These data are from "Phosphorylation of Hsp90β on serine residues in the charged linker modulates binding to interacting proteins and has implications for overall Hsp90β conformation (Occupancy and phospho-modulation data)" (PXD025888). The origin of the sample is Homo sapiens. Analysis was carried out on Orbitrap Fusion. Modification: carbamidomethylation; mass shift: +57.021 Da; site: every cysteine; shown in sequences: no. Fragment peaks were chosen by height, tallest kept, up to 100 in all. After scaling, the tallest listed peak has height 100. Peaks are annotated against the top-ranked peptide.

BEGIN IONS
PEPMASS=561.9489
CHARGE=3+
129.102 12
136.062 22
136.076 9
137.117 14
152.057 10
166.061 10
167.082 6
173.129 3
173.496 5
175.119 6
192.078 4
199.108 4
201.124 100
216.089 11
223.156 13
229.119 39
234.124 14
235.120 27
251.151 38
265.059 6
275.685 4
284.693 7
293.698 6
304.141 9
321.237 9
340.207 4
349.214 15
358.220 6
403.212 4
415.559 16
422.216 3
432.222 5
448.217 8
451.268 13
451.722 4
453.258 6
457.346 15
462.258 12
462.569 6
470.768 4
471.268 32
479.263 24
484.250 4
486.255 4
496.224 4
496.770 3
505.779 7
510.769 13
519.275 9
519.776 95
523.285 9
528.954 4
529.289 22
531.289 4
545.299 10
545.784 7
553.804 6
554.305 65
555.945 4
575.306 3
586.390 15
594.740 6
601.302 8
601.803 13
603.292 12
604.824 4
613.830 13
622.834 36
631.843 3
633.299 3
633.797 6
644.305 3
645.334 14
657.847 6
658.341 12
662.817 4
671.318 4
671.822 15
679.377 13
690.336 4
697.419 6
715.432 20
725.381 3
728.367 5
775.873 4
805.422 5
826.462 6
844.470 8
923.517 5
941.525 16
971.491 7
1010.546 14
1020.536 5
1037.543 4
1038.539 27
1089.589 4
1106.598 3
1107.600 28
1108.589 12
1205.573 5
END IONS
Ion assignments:
137.117 y1-H2O
201.124 a2
223.156 LH-CO internal
229.119 b2
235.120 HP internal
251.151 LH internal
265.059 PS(+79.97) internal
284.693 y4-H2O²⁺
293.698 y4²⁺
321.237 y2
349.214 y5-H2O²⁺
358.220 y5²⁺
448.217 y10³⁺
451.268 a4
457.346 y3
462.258 y7-H2O²⁺
471.268 y7²⁺
479.263 b4
505.779 y8-H3PO4²⁺
529.289 prec-H3PO4³⁺
554.305 y9-H3PO4²⁺
555.945 prec-H2O³⁺
586.390 y4
603.292 y9²⁺
622.834 y10-H3PO4²⁺
645.334 b6-H3PO4
662.817 y10-H2O²⁺
671.822 y10²⁺
679.377 y11-H3PO4²⁺
697.419 y5-H2O
715.432 y5
728.367 y11²⁺
826.462 y6-H2O
844.470 y6
923.517 y7-H2O
941.525 y7
1010.546 y8-H3PO4
1107.600 y9-H3PO4
1108.589 y9-H3PO4 M+1
1205.573 y9
Peptide candidates:
- DLLHPS(+79.97)PEEEK(+8.01)R(+10.01)K(+8.01) [very strong]
Elemental formula: C50[13C]18H113N12[15N]8O26P
Share of listed intensity explained: 59%
Backbone bonds with an ion: 9 of 12
Protein's organism: Homo sapiens
Observed mass: 1682.825 Da